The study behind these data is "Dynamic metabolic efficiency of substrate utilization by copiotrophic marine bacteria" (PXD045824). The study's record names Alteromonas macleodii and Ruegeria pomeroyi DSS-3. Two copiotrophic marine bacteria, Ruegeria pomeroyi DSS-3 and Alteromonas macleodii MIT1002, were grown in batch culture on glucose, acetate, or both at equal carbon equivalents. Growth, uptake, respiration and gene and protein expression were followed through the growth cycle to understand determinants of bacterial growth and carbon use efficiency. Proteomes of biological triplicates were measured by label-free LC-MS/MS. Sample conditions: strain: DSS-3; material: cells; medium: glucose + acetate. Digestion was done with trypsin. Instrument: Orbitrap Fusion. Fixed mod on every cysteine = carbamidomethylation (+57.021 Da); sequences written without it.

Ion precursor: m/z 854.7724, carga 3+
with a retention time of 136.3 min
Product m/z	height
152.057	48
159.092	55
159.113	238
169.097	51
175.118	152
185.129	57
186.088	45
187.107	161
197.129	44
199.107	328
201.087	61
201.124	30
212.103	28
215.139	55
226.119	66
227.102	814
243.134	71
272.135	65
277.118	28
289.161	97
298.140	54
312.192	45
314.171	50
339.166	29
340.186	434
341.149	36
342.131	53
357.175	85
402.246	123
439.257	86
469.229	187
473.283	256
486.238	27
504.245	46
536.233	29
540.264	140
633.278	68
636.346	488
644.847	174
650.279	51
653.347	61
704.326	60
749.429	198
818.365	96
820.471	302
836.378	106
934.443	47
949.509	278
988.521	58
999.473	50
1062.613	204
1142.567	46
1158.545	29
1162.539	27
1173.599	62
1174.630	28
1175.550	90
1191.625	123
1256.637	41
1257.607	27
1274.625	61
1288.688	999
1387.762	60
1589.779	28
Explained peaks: 175.118 [y1 +R], 289.161 [y2 +N], 402.246 [y3 +L], 473.283 [y4 +A], 636.346 [y5 +Y], 749.429 [y6 +L], 820.471 [y7 +A], 949.509 [y8 +E], 1191.625 [y10 +EI], 1288.688 [y11 +P], 644.847 [y11^2], 1387.762 [y12 +V], 187.107 [b2 +SV], 836.378 [b8], 1175.550 [b11 +PEL], 1274.625 [b12 +V], 272.135 [y2-17], 169.097 [b2-18], 357.175 [b4-18], 504.245 [b5-18], 704.326 [b7-18], 818.365 [b8-18], 1257.607 [b12-17], 159.113 [a2], 185.129 [AL internal], 186.088 [AN internal], 197.129 [VP internal], 199.107 [PE-28 internal], 201.087 [EA internal], 201.124 [VT internal], 212.103 [NP internal], 215.139 [EL-28 internal], 227.102 [PE internal], 243.134 [EL internal], 277.118 [FE internal], 314.171 [IEA internal], 340.186 [PEL internal], 439.257 [PELV internal], 469.229 [PEIE internal], 540.264 [PEIEA internal], 653.347 [PEIEAL internal]
Match: SVTSFEANPELVPEIEALYALNR (99%)
Formula: C115H180N28O38 | Calculated monoisotopic mass: 2561.3013 Da | Error: -2.3 ppm | Intensity explained: 85% | Backbone bonds with an ion: 13 of 22 | Species: Ruegeria pomeroyi